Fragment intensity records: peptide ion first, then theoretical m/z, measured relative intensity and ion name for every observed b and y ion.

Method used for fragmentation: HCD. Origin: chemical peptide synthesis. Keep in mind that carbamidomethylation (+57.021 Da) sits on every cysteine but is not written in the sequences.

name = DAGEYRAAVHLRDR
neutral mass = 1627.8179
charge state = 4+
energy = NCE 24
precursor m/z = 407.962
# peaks
175.119 <2> "y1"
187.071 <6> "b2"
244.093 <1> "b3"
348.699 <1> "y5²⁺"
365.216 <1> "y9³⁺"
398.233 <1> "y6²⁺"
419.571 <10> "y10³⁺"
433.751 <1> "y7²⁺"
462.585 <5> "y11³⁺"
481.592 <100> "y12³⁺"
505.271 <10> "y13³⁺"

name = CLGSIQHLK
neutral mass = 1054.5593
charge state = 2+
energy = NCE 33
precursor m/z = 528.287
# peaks
147.113 <10> "y1"
260.197 <8> "y2"
274.122 <22> "b2"
319.703 <1> "y5²⁺"
331.143 <10> "b3"
363.219 <1> "y6²⁺"
391.730 <4> "y7²⁺"
397.256 <16> "y3"
398.692 <2> "b7²⁺"
418.175 <3> "b4"
448.272 <4> "y8²⁺"
455.234 <1> "b8²⁺"
525.314 <9> "y4"
531.260 <1> "b5"
638.398 <8> "y5"
659.318 <1> "b6"
725.430 <10> "y6"
782.452 <100> "y7"
796.377 <3> "b7"
895.536 <8> "y8"
909.461 <2> "b8"

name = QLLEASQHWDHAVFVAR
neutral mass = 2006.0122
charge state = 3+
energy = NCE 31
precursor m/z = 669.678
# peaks
175.119 <15> "y1"
242.150 <23> "b2"
246.156 <7> "y2"
345.224 <7> "y3"
355.234 <12> "b3"
400.232 <12> "y7²⁺"
457.746 <4> "y8²⁺"
492.293 <28> "y4"
550.785 <11> "y9²⁺"
591.361 <30> "y5"
619.315 <43> "y10²⁺"
662.398 <34> "y6"
683.344 <5> "y11²⁺"
726.860 <49> "y12²⁺"
762.379 <73> "y13²⁺"
770.404 <4> "b7"
799.457 <43> "y7"
826.900 <68> "y14²⁺"
831.905 <2> "b14²⁺"
883.442 <100> "y15²⁺"
914.484 <39> "y8"
939.984 <12> "y16²⁺"
1100.564 <31> "y9"
1237.623 <11> "y10"

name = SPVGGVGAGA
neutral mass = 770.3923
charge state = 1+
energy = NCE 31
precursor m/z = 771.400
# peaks
147.076 <12> "y2"
185.092 <20> "b2"
218.114 <10> "y3"
275.135 <30> "y4"
284.160 <31> "b3"
341.182 <22> "b4"
374.203 <27> "y5"
398.203 <91> "b5"
431.225 <15> "y6"
488.246 <39> "y7"
497.272 <100> "b6"
554.293 <29> "b7"
625.330 <50> "b8"
682.352 <13> "b9"
684.367 <18> "y9"

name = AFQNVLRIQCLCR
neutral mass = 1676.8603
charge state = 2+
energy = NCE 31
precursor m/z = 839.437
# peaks
175.119 <100> "y1"
219.113 <20> "b2"
335.150 <26> "y2"
347.171 <20> "b3"
448.234 <19> "y3"
461.214 <36> "b4"
559.800 <10> "y8²⁺"
560.283 <53> "b5"
608.264 <29> "y4"
609.334 <19> "y9²⁺"
615.824 <8> "b10²⁺"
666.355 <12> "y10²⁺"
730.385 <25> "y11²⁺"
736.323 <58> "y5"
829.468 <38> "b7"
849.407 <65> "y6"
942.552 <17> "b8"
1070.611 <53> "b9"
1230.641 <20> "b10"
1343.725 <30> "b11"
1503.756 <37> "b12"

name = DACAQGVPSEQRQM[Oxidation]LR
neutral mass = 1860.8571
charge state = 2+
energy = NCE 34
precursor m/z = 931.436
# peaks
175.119 <66> "y1"
187.071 <6> "b2"
288.203 <15> "y2"
347.102 <46> "b3"
418.139 <35> "b4"
546.198 <12> "b5"
563.297 <8> "y4"
580.796 <15> "y9²⁺"
603.219 <52> "b6"
630.330 <5> "y10²⁺"
658.841 <10> "y11²⁺"
702.288 <25> "b7"
722.870 <7> "y12²⁺"
758.388 <6> "y13²⁺"
847.457 <8> "y6"
873.922 <100> "y15²⁺"
1160.584 <7> "y9"

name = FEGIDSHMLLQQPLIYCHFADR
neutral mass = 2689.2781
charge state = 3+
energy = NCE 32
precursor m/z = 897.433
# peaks
175.119 <78> "y1"
277.118 <30> "b2"
334.140 <23> "b3"
361.183 <16> "y3"
403.174 <11> "y6²⁺"
508.251 <20> "y4"
572.279 <11> "b10²⁺"
636.308 <14> "b11²⁺"
645.310 <26> "y5"
646.316 <54> "y10²⁺"
700.337 <20> "b12²⁺"
710.346 <17> "y11²⁺"
805.341 <50> "y6"
917.382 <16> "b8"
968.404 <100> "y7"
1030.466 <49> "b9"
1081.488 <59> "y8"
1143.550 <35> "b10"
1194.572 <22> "y9"
1271.609 <19> "b11"
1291.625 <77> "y10"
1399.667 <28> "b12"
1660.826 <14> "y13"

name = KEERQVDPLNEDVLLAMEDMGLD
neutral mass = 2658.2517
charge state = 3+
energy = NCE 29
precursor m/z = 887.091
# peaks
134.045 <8> "y1"
247.129 <40> "y2"
304.150 <11> "y3"
387.187 <7> "b3"
435.191 <9> "y4"
443.225 <19> "b7²⁺"
548.293 <8> "b9²⁺"
605.315 <9> "b10²⁺"
669.836 <11> "b11²⁺"
727.350 <20> "b12²⁺"
776.884 <43> "b13²⁺"
833.426 <73> "b14²⁺"
885.442 <37> "b7"
889.968 <78> "b15²⁺"
925.486 <100> "b16²⁺"
991.007 <24> "b17²⁺"
1055.528 <19> "b18²⁺"
1113.041 <90> "b19²⁺"
1178.562 <13> "b20²⁺"
1207.072 <47> "b21²⁺"

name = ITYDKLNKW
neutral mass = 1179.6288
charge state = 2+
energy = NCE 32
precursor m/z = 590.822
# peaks
205.097 <38> "y1"
215.139 <70> "b2"
333.192 <26> "y2"
344.711 <3> "y5²⁺"
402.224 <7> "y6²⁺"
447.235 <23> "y3"
483.756 <51> "y7²⁺"
488.777 <3> "b8²⁺"
493.229 <11> "b4"
534.280 <95> "y8²⁺"
560.319 <16> "y4"
621.324 <27> "b5"
688.414 <33> "y5"
734.408 <19> "b6"
803.441 <54> "y6"
848.451 <14> "b7"
966.504 <100> "y7"
976.546 <10> "b8"
1067.552 <65> "y8"

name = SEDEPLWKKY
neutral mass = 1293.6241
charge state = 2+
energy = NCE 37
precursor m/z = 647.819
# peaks
182.081 <12> "y1"
217.082 <100> "b2"
310.176 <52> "y2"
332.109 <75> "b3"
369.221 <5> "y5²⁺"
417.747 <14> "y6²⁺"
438.271 <41> "y3"
461.151 <8> "b4"
539.782 <1> "y8²⁺"
558.204 <3> "b5"
624.350 <21> "y4"
671.288 <2> "b6"
737.434 <7> "y5"
834.487 <30> "y6"
857.368 <2> "b7"
963.530 <2> "y7"
1078.557 <7> "y8"

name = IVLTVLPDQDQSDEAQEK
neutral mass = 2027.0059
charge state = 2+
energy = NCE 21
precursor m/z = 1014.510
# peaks
147.113 <2> "y1"
213.160 <6> "b2"
276.155 <2> "y2"
326.244 <7> "b3"
404.214 <3> "y3"
427.292 <19> "b4"
475.251 <3> "y4"
526.360 <50> "b5"
604.294 <3> "y5"
639.444 <42> "b6"
695.292 <10> "y12²⁺"
719.321 <2> "y6"
751.834 <12> "y13²⁺"
801.368 <2> "y14²⁺"
806.353 <3> "y7"
851.892 <8> "y15²⁺"
908.434 <9> "y16²⁺"
934.411 <3> "y8"
957.968 <1> "y17²⁺"
979.582 <1> "b9"
1049.438 <3> "y9"
1177.497 <2> "y10"
1222.668 <1> "b11"
1292.524 <3> "y11"
1389.576 <100> "y12"
1502.661 <31> "y13"
1601.729 <5> "y14"
1702.777 <2> "y15"